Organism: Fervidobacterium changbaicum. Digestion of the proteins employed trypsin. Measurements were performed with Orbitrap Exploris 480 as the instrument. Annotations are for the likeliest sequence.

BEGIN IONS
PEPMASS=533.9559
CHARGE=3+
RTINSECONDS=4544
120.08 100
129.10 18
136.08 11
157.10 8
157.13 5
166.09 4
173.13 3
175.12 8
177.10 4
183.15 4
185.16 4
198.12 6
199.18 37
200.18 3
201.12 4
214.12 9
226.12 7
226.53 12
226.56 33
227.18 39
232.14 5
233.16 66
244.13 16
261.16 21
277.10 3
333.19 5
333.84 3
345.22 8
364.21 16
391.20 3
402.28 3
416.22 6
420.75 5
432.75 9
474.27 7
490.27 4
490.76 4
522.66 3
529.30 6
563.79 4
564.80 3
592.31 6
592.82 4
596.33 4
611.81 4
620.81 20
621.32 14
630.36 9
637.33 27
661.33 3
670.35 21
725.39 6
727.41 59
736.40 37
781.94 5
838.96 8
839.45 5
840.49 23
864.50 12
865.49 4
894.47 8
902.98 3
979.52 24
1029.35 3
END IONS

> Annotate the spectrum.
[(120.08, "immonium F"), (129.10, "VG-CO internal"), (136.08, "immonium Y"), (157.10, "VG internal"), (175.12, "y1"), (214.12, "VGG internal"), (232.14, "y2"), (233.16, "a2"), (244.13, "DK internal"), (261.16, "b2"), (345.22, "y3"), (391.20, "FDK internal"), (432.75, "y7^2"), (474.27, "b5"), (490.27, "y8^2"), (490.76, "y8^2+i"), (563.79, "b10^2"), (592.31, "y10^2"), (611.81, "y11-H2O^2"), (620.81, "y11^2"), (637.33, "y5"), (670.35, "y12^2"), (736.40, "y6"), (864.50, "y7"), (979.52, "y8")]

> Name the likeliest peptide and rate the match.
FIVGGFDKVYEIGR, probability 0.99